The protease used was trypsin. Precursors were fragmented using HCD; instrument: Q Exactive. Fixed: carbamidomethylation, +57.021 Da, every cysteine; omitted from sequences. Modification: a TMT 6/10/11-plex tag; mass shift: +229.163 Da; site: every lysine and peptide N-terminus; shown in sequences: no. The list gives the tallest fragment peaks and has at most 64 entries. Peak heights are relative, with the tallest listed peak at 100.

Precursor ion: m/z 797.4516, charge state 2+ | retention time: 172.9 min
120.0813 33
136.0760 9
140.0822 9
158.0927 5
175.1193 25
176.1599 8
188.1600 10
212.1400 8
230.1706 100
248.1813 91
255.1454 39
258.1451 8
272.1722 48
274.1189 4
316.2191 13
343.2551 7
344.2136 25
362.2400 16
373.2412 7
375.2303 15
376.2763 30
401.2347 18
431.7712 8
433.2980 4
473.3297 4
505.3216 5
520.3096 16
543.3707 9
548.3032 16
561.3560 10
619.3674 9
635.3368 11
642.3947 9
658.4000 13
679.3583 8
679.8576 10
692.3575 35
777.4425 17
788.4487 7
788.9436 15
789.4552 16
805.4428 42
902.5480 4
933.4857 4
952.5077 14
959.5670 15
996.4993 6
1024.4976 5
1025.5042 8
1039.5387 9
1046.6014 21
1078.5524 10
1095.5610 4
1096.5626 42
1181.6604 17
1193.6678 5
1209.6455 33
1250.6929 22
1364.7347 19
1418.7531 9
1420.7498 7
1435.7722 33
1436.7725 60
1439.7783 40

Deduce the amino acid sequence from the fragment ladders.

Precursor (2+) at m/z 797.4516: neutral mass 1592.889 Da.

Starting from water plus a proton (19.018), the y series reads from the C-terminus:
y1 175.1193: +156.1015 = R
y2 272.1722: +97.0529 = P
y(n) 642.3947: +370.2225 = an unread stretch
y(n) 789.4552: +147.0605 = F
y(n) 902.5480: +113.0928 = L/I
y(n) 959.5670: +57.0190 = G
y(n) 1046.6014: +87.0344 = S
y(n) 1193.6678: +147.0664 = F
y(n) 1250.6929: +57.0251 = G
What is left from the last y ion to MH+: 343.20 = N with the terminal +229.16

b series (read from the N-terminus; start 1.007, a proton):
b1 344.2136: +343.2063 = N with the terminal +229.16
b2 401.2347: +57.0211 = G
b3 548.3032: +147.0685 = F
b4 635.3368: +87.0336 = S
b5 692.3575: +57.0207 = G
b6 805.4428: +113.0853 = L/I
b7 952.5077: +147.0649 = F
b8 1039.5387: +87.0310 = S
b9 1096.5626: +57.0239 = G
b10 1209.6455: +113.0829 = L/I
From the final b ion to the full peptide (MH+, water subtracted): 366.24 = an unread stretch

Given the precursor mass, the b ion at 1209.6455 and the y ion at 272.1722 break bonds that are 113.09 apart: L/I

The peptide comes out as NGFSGLFSGLIPR, calculated mass 1592.888 Da. The masses do not tell L from I, so that choice is not read from the ladders.

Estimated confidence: confident
Ion assignments:
mz,ion
120.0813,imm. F
158.0927,y1-NH3
175.1193,y1
230.1706,tag ion
255.1454,y2-NH3
258.1451,internal SGL
272.1722,y2
316.2191,a1
344.2136,b1
373.2412,a2
401.2347,b2
520.3096,a3
548.3032,b3
635.3368,b4
642.3947,y6
692.3575,b5
777.4425,a6
788.4487,prec-H2O^2+
788.9436,prec-NH3^2+
789.4552,y7
805.4428,b6
902.5480,y8
952.5077,b7
959.5670,y9
1039.5387,b8
1046.6014,y10
1078.5524,b9-H2O
1096.5626,b9
1181.6604,a10
1193.6678,y11
1209.6455,b10
1250.6929,y12